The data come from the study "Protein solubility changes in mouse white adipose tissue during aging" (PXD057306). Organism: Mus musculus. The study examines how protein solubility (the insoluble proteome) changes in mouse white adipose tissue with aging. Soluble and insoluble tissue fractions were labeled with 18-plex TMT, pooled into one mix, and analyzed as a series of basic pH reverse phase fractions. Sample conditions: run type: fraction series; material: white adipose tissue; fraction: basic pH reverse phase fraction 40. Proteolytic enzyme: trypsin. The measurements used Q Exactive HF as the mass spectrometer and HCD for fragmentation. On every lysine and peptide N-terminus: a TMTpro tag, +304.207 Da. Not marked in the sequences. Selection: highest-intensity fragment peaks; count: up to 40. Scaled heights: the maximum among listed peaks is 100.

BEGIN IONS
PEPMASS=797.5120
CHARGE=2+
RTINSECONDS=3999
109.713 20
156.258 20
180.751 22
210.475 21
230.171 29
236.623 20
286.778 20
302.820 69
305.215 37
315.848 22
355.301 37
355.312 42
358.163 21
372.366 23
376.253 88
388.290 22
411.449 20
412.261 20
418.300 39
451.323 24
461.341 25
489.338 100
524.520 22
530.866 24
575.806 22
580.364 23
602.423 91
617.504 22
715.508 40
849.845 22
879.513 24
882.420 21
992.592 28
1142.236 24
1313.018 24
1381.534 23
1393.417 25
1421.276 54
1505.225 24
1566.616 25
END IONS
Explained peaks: 451.323 -> y1; 580.364 -> y2; 879.513 -> y5; 992.592 -> y6; 376.253 -> b1; 489.338 -> b2; 602.423 -> b3; 715.508 -> b4; 461.341 -> a2; 305.215 -> whole tag
Best candidate: ALILGELEK
Conf.: 99%
Also possible: -
Modified residues: only the fixed ones; Molecular formula: C61[13C]14H130N12[15N]4O20; Mass error: +6.0 ppm; Explained intensity: 38%; Bond coverage: 6 of 8; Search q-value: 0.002; Protein: Out at first protein homolog (Oaf, Q8QZR4); Organism: Mus musculus; Neutral mass: 1593.009 Da; Residues the ladder does not order: G5-L7